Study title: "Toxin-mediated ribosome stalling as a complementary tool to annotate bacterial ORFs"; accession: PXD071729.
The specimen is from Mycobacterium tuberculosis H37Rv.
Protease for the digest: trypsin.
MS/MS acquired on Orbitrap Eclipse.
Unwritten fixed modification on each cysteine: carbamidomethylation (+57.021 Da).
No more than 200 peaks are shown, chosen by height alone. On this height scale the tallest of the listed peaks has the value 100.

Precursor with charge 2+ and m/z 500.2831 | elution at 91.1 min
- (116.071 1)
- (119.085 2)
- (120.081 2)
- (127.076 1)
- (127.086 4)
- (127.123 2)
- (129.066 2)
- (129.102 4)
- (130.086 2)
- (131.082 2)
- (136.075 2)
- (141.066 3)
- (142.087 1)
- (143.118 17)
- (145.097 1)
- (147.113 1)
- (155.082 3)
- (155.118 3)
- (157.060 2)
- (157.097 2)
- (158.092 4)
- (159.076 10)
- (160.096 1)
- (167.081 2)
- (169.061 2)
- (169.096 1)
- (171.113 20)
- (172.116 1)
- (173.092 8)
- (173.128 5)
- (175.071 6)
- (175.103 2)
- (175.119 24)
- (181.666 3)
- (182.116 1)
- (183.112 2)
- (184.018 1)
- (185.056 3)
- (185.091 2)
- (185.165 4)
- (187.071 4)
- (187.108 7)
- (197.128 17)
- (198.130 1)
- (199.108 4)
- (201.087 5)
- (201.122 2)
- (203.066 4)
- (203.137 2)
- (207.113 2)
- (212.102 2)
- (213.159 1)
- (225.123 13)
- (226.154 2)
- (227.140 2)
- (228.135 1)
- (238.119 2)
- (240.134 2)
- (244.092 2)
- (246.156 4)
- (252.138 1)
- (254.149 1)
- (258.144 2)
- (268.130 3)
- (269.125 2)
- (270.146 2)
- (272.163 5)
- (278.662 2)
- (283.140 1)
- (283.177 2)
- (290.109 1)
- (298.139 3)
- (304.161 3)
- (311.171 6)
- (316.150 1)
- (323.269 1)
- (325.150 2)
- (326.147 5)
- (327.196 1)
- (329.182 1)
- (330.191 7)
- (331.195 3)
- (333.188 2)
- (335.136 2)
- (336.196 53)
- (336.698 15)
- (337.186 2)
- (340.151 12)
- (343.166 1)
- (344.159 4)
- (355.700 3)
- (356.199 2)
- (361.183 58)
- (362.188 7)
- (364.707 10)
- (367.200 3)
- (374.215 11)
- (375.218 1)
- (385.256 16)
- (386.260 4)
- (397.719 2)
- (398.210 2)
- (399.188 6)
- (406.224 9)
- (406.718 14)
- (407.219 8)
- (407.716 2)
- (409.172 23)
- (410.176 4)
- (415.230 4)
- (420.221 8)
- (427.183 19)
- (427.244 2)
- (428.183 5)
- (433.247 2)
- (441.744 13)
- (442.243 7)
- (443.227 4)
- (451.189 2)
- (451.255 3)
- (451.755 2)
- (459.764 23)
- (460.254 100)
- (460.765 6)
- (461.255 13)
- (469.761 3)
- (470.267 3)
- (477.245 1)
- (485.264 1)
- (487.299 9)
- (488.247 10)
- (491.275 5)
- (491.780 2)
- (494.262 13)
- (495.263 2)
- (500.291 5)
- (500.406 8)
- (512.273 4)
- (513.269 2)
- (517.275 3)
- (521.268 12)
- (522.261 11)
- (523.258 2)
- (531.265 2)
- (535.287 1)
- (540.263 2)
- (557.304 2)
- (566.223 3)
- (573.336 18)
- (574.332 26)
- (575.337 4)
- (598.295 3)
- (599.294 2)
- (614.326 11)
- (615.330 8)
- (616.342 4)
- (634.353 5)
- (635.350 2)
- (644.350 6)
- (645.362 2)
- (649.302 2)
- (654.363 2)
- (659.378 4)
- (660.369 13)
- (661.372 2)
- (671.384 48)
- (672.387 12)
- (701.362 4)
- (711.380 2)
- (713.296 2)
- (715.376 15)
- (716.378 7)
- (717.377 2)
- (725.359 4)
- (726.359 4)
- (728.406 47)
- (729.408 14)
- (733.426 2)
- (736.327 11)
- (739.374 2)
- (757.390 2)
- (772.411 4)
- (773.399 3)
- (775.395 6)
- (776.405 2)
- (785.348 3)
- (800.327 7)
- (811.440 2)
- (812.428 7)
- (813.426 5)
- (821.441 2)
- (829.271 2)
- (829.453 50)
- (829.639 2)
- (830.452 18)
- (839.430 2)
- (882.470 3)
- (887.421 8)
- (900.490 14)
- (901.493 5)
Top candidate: VATGPSIQAR - 99%
Theoretical neutral mass: 998.5509 Da
Precursor error: +0.8 ppm
Intensity explained: 39%
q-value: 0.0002
Neutral mass: 998.552 Da
Peak labels:
143.12,a2+
158.09,y1-NH3+
171.11,b2+
172.12,b2+ 13C
175.12,y1+
246.16,y2+
254.15,b3-H2O+
272.16,b3+
278.66,y5-H2O++
311.17,b4-H2O+
329.18,b4+
336.20,y6++
336.70,y6++ 13C
355.70,y7-H2O++
356.20,y7-H2O++ 13C
364.71,y7++
374.22,y3+
375.22,y3+ 13C
406.22,y8-H2O++
406.72,y8-NH3++
407.22,y8-NH3++ 13C
415.23,y8++
441.74,y9-H2O++
442.24,y9-H2O++ 13C
487.30,y4+
491.28,p-H2O++
491.78,p-H2O++ 13C
513.27,b6+
557.30,y5-NH3+
574.33,y5+
575.34,y5+ 13C
654.36,y6-NH3+
671.38,y6+
672.39,y6+ 13C
711.38,y7-NH3+
728.41,y7+
729.41,y7+ 13C
811.44,y8-H2O+
812.43,y8-NH3+
813.43,y8-NH3+ 13C
829.45,y8+
830.45,y8+ 13C
900.49,y9+
901.49,y9+ 13C